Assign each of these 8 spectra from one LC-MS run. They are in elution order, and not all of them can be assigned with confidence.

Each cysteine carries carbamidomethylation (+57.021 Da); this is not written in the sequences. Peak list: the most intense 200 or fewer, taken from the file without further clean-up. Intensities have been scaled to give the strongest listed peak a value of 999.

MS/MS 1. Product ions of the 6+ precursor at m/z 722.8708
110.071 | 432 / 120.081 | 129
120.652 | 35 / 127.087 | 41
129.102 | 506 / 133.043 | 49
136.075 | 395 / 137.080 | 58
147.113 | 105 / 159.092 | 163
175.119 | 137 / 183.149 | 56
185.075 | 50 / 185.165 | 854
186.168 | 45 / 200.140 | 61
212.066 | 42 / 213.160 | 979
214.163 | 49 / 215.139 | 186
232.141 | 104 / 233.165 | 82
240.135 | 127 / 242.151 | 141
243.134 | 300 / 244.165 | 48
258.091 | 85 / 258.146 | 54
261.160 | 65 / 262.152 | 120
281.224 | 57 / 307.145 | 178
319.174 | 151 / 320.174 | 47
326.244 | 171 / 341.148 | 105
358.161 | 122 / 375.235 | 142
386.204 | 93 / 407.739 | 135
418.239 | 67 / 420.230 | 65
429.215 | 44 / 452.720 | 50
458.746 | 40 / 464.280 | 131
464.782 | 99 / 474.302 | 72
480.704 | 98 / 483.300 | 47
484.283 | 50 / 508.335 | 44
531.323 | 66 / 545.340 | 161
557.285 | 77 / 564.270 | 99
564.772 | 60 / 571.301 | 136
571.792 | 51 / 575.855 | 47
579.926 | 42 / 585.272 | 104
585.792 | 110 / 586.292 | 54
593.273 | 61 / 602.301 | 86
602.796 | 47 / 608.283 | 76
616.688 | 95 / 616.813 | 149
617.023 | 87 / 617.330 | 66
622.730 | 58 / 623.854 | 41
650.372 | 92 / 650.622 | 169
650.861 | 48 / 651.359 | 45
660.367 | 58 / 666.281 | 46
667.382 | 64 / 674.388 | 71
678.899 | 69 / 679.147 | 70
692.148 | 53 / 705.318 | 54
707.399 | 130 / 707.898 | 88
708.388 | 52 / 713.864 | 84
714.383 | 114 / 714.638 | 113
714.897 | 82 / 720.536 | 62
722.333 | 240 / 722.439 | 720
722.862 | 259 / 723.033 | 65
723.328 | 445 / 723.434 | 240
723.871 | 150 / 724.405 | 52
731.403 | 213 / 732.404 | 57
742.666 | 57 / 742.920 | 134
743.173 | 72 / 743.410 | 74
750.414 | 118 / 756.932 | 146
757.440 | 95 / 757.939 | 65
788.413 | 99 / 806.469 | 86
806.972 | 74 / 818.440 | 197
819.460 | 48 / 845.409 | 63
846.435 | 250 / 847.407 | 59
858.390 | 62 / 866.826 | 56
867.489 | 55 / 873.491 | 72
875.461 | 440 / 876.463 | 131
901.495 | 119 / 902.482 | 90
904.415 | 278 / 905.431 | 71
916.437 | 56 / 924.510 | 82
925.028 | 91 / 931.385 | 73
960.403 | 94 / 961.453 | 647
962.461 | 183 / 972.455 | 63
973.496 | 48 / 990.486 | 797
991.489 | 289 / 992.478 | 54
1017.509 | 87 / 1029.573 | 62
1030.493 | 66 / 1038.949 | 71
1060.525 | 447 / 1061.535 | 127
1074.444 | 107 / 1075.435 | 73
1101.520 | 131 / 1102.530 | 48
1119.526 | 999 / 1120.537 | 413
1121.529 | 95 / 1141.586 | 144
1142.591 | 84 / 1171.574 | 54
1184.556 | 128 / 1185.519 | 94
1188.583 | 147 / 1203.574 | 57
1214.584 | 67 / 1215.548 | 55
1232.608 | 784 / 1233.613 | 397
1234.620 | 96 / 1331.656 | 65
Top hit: VRLQGSM(+15.99)LKPSSLVVVHPLAKPGADPCLYQNGGCEHICK
Estimated confidence: 0.90
Assignments:
m/z 129.102: y1-H2O
m/z 110.071: immonium H
m/z 136.075: immonium Y
m/z 307.145: y2
m/z 756.932: b14++
m/z 707.399: b13++
m/z 120.081: b2-NH3++
m/z 901.495: b8
m/z 1074.444: y9
m/z 147.113: y1
m/z 788.413: b7
m/z 480.704: y8++
m/z 757.440: b14++ isotope
m/z 616.688: b17+++
m/z 960.403: y8
m/z 707.898: b13++ isotope
m/z 617.023: b17+++ isotope
m/z 806.469: b15++
m/z 557.285: y4
m/z 806.972: b15++ isotope
m/z 757.939: b14++ 2nd isotope
m/z 420.230: y3
m/z 1029.573: b9
m/z 137.080: immonium Y isotope
m/z 724.405: b7-CH4SO
m/z 133.043: immonium C(cam)
m/z 650.861: b12++
m/z 651.359: b12++ isotope

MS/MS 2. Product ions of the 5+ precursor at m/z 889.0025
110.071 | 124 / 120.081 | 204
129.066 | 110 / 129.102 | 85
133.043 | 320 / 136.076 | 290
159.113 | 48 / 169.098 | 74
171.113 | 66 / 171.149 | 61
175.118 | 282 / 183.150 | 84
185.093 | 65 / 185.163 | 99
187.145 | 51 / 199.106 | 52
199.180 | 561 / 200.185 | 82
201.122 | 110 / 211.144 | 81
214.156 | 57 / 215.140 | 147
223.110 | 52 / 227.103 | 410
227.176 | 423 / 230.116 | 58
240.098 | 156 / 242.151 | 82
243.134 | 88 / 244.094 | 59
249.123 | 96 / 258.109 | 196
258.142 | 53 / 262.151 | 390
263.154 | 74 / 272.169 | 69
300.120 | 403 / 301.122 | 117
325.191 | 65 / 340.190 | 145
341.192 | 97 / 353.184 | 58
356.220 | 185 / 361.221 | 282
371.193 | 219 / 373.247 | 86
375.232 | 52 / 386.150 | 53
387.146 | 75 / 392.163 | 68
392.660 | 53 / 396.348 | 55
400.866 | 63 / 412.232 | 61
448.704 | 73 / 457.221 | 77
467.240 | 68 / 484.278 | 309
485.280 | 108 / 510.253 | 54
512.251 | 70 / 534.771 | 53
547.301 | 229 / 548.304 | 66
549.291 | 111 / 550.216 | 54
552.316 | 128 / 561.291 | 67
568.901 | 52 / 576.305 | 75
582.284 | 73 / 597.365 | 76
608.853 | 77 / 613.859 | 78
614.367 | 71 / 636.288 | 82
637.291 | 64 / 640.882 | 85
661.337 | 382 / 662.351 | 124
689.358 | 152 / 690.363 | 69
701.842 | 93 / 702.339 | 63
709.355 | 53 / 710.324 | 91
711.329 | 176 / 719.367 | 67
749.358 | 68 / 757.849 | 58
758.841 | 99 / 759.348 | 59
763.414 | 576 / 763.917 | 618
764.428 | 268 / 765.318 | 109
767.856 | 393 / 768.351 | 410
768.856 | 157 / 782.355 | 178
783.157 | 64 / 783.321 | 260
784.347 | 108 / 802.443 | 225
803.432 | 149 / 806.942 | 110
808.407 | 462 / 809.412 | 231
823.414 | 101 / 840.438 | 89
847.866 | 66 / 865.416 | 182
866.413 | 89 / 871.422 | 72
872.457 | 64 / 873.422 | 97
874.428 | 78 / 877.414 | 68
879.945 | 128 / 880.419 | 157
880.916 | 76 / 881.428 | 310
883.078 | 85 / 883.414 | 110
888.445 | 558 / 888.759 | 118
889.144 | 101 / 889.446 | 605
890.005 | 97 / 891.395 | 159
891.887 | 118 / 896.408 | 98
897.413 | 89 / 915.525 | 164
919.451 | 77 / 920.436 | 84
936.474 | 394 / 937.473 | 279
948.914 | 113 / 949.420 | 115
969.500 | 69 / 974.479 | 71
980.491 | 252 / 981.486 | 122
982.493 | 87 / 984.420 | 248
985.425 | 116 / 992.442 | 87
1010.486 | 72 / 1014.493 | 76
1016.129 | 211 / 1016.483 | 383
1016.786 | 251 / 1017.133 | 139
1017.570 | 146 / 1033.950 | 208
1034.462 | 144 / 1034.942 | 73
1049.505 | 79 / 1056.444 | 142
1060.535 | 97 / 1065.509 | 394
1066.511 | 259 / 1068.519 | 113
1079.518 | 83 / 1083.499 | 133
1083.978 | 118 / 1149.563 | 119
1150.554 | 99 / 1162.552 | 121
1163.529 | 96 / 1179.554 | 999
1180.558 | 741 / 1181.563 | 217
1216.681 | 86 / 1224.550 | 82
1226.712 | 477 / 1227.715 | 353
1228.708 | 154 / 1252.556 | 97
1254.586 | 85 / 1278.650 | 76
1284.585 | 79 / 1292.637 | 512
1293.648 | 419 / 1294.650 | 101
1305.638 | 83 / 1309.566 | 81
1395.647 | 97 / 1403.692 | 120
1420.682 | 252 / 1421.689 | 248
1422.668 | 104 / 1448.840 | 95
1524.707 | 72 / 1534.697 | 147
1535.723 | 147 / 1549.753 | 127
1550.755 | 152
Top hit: ISCQFM(+15.99)LCPELPPNCIEAVVVADSCPQCGQVGCVHAGHK
Estimated confidence: 0.90
Assignments:
m/z 808.407: y7
m/z 768.351: y14++ isotope
m/z 767.856: y14++
m/z 133.043: immonium C(cam)
m/z 783.321: b6
m/z 984.420: y18++
m/z 809.412: y7 isotope
m/z 1016.129: y28+++
m/z 1033.950: y19++
m/z 120.081: immonium F
m/z 865.416: y8
m/z 891.395: y16++
m/z 768.856: y14++ 2nd isotope
m/z 1534.697: y14
m/z 1056.444: b8
m/z 1083.499: y20++
m/z 110.071: immonium H
m/z 1149.563: y11
m/z 949.420: y17++ isotope
m/z 948.914: y17++
m/z 549.291: y5
m/z 201.122: b2
m/z 765.318: b6-H2O
m/z 896.408: b7
m/z 866.413: y8 isotope
m/z 897.413: b7 isotope
m/z 992.442: b8-CH4SO
m/z 129.102: y1-H2O
m/z 636.288: b5
m/z 1224.550: y23-NH3++
m/z 512.251: y14+++
m/z 847.866: y15++
m/z 637.291: b5 isotope
m/z 412.232: y4

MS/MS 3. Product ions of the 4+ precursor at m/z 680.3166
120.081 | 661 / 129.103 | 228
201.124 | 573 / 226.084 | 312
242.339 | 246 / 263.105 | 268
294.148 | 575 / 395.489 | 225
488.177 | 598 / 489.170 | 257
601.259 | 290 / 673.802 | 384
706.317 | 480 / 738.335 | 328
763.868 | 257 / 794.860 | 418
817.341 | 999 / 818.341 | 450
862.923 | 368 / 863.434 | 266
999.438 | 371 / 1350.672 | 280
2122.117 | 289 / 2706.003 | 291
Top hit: (-17.03)-QDFNITDISLLEHRLECGANDM(+15.99)K
Estimated confidence: 0.90
Assignments:
m/z 817.341: b7
m/z 120.081: immonium F
m/z 488.177: b4
m/z 294.148: y2
m/z 201.124: internal IS
m/z 818.341: b7 isotope
m/z 794.860: y13++
m/z 673.802: y11++
m/z 999.438: b9-H2O
m/z 738.335: y12++
m/z 601.259: b5
m/z 263.105: internal DF
m/z 129.103: y1-H2O

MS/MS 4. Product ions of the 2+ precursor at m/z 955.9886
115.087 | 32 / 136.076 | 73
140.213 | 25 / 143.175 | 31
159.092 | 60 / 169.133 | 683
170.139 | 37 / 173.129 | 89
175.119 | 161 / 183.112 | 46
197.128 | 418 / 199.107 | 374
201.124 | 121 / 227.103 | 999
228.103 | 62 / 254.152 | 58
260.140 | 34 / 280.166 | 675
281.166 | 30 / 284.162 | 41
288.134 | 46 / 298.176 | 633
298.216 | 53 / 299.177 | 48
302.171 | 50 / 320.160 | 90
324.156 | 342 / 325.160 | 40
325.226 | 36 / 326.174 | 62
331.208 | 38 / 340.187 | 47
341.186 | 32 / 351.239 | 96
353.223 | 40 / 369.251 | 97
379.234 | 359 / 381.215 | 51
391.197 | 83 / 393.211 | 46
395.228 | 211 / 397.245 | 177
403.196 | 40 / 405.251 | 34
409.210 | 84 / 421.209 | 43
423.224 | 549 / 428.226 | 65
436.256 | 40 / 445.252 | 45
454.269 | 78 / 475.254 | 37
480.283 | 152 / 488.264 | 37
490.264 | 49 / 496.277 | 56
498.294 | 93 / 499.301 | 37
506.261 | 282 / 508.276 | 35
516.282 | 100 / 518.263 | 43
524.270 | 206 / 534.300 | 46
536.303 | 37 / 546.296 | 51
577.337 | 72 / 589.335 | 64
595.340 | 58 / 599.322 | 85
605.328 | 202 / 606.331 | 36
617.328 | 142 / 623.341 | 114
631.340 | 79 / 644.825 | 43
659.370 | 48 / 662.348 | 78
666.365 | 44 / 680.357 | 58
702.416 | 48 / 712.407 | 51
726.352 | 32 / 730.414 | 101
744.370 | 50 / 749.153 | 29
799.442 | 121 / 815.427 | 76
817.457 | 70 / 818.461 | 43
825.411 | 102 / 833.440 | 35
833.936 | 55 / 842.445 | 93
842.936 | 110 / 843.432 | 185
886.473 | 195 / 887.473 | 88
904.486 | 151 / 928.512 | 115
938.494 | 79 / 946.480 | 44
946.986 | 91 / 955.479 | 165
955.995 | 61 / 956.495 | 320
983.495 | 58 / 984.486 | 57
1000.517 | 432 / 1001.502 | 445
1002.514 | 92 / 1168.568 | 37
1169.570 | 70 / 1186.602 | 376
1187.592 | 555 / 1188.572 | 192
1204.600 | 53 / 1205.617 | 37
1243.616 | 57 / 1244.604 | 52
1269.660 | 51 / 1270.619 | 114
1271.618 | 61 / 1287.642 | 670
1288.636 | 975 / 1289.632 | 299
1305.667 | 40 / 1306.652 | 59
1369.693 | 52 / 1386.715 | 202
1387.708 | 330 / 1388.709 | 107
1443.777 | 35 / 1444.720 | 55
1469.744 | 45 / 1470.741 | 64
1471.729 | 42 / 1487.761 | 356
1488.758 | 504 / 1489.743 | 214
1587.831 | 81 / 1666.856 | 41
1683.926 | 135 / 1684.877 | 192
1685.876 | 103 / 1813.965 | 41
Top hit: unknown

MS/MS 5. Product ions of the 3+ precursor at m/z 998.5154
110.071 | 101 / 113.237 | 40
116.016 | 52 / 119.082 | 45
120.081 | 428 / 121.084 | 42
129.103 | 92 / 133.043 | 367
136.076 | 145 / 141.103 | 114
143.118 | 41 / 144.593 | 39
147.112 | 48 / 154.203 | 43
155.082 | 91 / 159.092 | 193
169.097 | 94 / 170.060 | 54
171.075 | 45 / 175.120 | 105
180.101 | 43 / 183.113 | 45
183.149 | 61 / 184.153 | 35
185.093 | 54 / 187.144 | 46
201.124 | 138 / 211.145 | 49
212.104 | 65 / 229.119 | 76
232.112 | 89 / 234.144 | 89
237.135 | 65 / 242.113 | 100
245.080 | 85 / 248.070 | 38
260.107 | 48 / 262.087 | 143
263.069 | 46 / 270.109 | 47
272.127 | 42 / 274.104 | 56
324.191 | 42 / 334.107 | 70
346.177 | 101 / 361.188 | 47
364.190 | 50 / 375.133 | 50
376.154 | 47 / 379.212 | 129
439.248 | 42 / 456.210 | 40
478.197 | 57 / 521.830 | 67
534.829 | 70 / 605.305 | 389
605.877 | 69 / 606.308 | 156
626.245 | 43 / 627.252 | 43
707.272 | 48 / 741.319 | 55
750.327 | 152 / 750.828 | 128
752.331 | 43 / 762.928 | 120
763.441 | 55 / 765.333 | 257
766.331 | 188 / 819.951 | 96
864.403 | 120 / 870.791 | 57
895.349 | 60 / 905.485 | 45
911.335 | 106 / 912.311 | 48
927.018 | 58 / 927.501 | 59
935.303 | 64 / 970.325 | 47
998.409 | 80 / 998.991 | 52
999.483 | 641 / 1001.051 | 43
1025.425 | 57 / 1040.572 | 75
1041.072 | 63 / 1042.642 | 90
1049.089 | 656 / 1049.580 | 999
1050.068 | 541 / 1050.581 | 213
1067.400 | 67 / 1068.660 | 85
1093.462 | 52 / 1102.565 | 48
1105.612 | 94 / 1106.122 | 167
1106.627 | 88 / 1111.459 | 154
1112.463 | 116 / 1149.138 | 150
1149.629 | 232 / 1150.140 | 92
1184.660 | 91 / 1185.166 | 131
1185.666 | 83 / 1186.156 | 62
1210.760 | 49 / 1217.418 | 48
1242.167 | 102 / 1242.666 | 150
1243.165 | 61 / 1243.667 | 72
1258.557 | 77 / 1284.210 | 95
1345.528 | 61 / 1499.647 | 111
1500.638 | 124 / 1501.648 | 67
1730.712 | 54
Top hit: YSIM(+15.99)DASLPFTINPSTGDIVISRPLNR
Estimated confidence: 0.90
Assignments:
m/z 1049.089: y19++
m/z 120.081: immonium F
m/z 1106.122: y20++ isotope
m/z 1149.138: y21++
m/z 1242.666: y23++ isotope
m/z 136.076: immonium Y
m/z 1185.166: y22++ isotope
m/z 762.928: y14++
m/z 175.120: y1
m/z 1242.167: y23++
m/z 346.177: b3-H2O
m/z 819.951: y15++
m/z 1105.612: y20++
m/z 1184.660: y22++
m/z 1106.627: y20++ 2nd isotope
m/z 1185.666: y22++ 2nd isotope
m/z 1040.572: y19-NH3++
m/z 1243.667: y23++ 3rd isotope
m/z 334.107: internal M(+15.99)DA
m/z 1041.072: y19-NH3++ isotope
m/z 1243.165: y23++ 2nd isotope
m/z 927.018: y17++
m/z 274.104: internal DAS
m/z 364.190: b3
m/z 376.154: internal IM(+15.99)D
m/z 626.245: b5
m/z 121.084: immonium F isotope

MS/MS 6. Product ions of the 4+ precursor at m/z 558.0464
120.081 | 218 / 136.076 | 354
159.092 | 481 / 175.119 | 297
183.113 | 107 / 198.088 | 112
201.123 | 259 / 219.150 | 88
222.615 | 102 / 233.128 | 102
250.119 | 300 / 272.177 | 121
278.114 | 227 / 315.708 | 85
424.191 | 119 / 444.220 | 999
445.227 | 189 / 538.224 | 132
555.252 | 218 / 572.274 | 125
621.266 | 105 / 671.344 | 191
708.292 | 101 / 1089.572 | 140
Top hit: EVWLDPLHDLVLQVQPGDR
Estimated confidence: 0.60
Assignments:
m/z 444.220: y4
m/z 159.092: immonium W
m/z 175.119: y1
m/z 201.123: a2
m/z 555.252: y5-NH3
m/z 671.344: y6
m/z 445.227: y4 isotope
m/z 572.274: y5
m/z 222.615: y4++

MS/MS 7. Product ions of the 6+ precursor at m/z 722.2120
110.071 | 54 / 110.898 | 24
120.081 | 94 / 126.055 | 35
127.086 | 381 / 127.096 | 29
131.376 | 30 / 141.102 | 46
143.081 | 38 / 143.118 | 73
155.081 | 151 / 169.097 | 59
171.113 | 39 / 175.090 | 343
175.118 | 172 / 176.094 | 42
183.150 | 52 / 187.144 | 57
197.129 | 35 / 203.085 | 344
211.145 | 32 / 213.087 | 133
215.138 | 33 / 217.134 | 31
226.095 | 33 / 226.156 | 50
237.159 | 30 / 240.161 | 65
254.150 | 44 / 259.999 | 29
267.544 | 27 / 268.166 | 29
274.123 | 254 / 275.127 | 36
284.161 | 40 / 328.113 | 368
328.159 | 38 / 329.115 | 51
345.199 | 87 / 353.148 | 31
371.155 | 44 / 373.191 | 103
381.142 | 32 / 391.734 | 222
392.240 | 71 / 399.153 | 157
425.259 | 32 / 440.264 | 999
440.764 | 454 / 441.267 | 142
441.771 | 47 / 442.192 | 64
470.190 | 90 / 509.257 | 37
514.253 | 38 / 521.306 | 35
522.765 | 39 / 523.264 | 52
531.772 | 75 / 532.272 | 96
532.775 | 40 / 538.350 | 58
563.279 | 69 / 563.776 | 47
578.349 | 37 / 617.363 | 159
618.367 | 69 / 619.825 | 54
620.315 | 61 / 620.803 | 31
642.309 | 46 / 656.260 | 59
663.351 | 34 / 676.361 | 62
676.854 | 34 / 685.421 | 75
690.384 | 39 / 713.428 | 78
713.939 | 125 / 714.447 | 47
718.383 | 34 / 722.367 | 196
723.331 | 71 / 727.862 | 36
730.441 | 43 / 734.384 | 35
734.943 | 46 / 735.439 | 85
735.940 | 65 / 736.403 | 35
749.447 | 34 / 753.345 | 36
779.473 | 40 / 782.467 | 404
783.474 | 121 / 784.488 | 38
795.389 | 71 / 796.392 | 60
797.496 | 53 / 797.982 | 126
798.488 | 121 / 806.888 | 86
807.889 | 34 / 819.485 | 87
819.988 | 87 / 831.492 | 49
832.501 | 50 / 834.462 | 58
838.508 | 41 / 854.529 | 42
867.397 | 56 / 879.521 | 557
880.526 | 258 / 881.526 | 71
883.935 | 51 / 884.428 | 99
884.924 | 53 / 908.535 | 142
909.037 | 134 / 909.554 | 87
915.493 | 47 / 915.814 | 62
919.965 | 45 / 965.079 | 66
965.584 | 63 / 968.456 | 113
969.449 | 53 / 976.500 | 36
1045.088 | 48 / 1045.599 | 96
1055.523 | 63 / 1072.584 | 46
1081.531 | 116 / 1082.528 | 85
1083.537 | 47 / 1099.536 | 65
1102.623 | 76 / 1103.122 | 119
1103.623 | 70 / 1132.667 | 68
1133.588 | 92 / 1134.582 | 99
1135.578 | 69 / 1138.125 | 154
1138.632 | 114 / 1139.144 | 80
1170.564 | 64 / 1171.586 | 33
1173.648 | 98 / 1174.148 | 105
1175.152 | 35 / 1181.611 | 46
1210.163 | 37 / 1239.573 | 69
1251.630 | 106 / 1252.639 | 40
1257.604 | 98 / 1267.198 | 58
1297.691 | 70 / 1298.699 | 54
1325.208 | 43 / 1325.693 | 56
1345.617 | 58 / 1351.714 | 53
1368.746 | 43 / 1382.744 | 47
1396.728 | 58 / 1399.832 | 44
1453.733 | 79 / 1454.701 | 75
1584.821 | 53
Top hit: AMAVLTDHPYASLTLPDDAAADCLFLRPGLPGVPPFLLHR
Estimated confidence: 0.99
Assignments:
m/z 440.264: y7++
m/z 879.521: y7
m/z 440.764: y7++ isotope
m/z 782.467: y6
m/z 127.086: internal PG-CO
m/z 328.113: internal PDD
m/z 203.085: b2
m/z 175.090: a2
m/z 880.526: y7 isotope
m/z 274.123: b3
m/z 391.734: y6++
m/z 175.118: y1
m/z 399.153: internal PDDA
m/z 1138.125: y20++
m/z 155.081: internal PG
m/z 908.535: y16++
m/z 441.267: y7++ 2nd isotope
m/z 909.037: y16++ isotope
m/z 213.087: internal PD
m/z 783.474: y6 isotope
m/z 1103.122: y19++ isotope
m/z 1081.531: b10-H2O
m/z 1138.632: y20++ isotope
m/z 1174.148: y21++ isotope
m/z 373.191: b4
m/z 1257.604: b12
m/z 1173.648: y21++
m/z 120.081: immonium F
m/z 470.190: internal PDDAA
m/z 345.199: a4
m/z 1082.528: b10-H2O isotope
m/z 1453.733: b14-H2O
m/z 1102.623: y19++
m/z 685.421: y5
m/z 143.118: internal AV-CO
m/z 881.526: y7 2nd isotope
m/z 392.240: y6++ isotope
m/z 1103.623: y19++ 2nd isotope
m/z 1239.573: b12-H2O
m/z 1132.667: y10
m/z 965.079: y17++
m/z 1099.536: b10
m/z 1170.564: b11
m/z 965.584: y17++ isotope
m/z 538.350: y4
m/z 187.144: internal LT-CO
m/z 110.071: immonium H
m/z 1584.821: b15
m/z 183.150: internal LP-CO
m/z 329.115: internal PDD isotope
m/z 1045.088: y18++
m/z 441.771: y7++ 3rd isotope
m/z 1083.537: b10-H2O 2nd isotope
m/z 915.493: y25+++
m/z 1399.832: y13
m/z 254.150: internal PGV
m/z 176.094: a2 isotope
m/z 171.113: internal AV
m/z 143.081: internal AA
m/z 275.127: b3 isotope
m/z 197.129: internal VP
m/z 521.306: internal PGLPGV
m/z 215.138: internal LT
m/z 211.145: internal LP
m/z 425.259: y3
m/z 268.166: internal PGL

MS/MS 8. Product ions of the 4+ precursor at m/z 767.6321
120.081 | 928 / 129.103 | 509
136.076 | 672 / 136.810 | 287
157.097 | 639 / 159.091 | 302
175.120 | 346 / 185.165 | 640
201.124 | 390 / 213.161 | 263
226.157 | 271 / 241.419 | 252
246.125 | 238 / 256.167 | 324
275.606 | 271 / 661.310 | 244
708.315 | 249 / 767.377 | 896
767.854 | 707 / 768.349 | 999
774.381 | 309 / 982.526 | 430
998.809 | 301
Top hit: not identified

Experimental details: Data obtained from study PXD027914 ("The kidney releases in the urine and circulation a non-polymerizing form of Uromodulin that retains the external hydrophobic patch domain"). Species sampled: Homo sapiens. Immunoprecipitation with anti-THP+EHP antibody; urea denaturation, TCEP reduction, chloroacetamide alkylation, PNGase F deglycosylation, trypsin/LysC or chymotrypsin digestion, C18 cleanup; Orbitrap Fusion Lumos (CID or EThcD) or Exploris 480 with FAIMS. Recorded for this sample: material: urine; method: Orbitrap Exploris 480, FAIMS 3 compensation voltages, 180 min gradient. The protease used was trypsin. How were the ions fragmented? By HCD.